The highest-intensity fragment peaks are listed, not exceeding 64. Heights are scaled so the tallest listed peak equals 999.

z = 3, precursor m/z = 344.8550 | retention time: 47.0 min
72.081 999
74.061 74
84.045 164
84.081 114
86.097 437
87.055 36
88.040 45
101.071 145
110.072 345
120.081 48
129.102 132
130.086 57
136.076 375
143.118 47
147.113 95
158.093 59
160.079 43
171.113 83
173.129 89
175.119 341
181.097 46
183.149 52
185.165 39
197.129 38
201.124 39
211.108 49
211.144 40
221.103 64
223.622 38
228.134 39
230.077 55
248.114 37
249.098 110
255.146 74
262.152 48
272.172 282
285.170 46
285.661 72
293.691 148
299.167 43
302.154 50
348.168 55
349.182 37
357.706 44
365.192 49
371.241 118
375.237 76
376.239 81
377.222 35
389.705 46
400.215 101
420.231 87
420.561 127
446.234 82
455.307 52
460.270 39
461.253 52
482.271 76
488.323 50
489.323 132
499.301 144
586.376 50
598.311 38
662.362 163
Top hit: TTPKFSHSK
Assignment confidence: low, 40%
Other possibilities: VTNDNLLSR picked at isotope +1 (very low, 5%)
The fragments do not clearly separate these candidates.
Ions assigned (top candidate):
147.113,y1+
74.061,y1++
662.362,b6+
400.215,b7++
129.102,y1-H2O+
130.086,y1-NH3+
84.081,immonium K-NH3
110.072,immonium H
120.081,immonium F

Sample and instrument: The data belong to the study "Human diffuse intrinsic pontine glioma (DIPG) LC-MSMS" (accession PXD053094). The sample comes from Homo sapiens. Sample conditions: material: anti-Flag immunoprecipitate from whole-cell lysate; extract: Flag affinity pull-down, SDS-PAGE gel bands. The digestion used trypsin. Fragmentation was carried out by HCD, with Q Exactive HF as the instrument.